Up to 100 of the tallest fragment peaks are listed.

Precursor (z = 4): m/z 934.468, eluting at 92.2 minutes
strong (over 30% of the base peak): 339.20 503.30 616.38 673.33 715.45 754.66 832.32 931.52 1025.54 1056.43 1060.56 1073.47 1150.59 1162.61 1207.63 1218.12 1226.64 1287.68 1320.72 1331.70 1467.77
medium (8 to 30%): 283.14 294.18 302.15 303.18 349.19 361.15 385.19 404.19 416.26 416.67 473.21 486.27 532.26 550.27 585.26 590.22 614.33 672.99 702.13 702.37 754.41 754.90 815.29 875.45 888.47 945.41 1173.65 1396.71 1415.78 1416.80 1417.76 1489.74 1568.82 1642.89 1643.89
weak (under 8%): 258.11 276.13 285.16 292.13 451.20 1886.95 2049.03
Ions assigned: y(22)++ 1331.70; y(4) 503.30; y(5) 616.38; y(8) 931.52; y(19)++ 1162.61; b(7) 832.32; int(LQP) 339.20; b(9) 1073.47; y(9) 1060.56; y(11) 1287.68; y(20)++ 1226.64; y(20)-NH3++ 1218.12; b(9)-NH3 1056.43; y(6) 715.45; b(8) 945.41; b(7)-NH3 815.29; y(12) 1415.78; y(10) 1173.65; b(5) 590.22; int(PIQFQ) 614.33; y(3) 416.26; y(14) isotope 1643.89; y(2) 303.18; b(3) 361.15; y(14) 1642.89; y(4)-NH3 486.27; int(QFQ) 404.19; int(QF) 276.13; y(17) 2049.03; int(QY) 292.13
ID: MTQNDNQLQPIQFQYQDNIKNLESEVLSLQR (99%)
Formula: C160H256N46O55S
Species: Mus musculus
Neutral mass: 3733.843 Da
Residues whose order the peaks leave open: M1-Q3, N4-D5, N6-Q7, P10-I11, F13-Q14, Y15-D17, N18-I19, S24-E25, Q30-R31

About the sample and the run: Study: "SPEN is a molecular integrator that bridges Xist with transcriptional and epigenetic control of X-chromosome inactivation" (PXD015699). Species: Mus musculus. Experimental condition: material: nuclear extract; extract: GFP-trap immunoprecipitate. The peptides result from digestion with trypsin. The peptide ions were fragmented by HCD; the mass spectrometer was Q Exactive HF-X.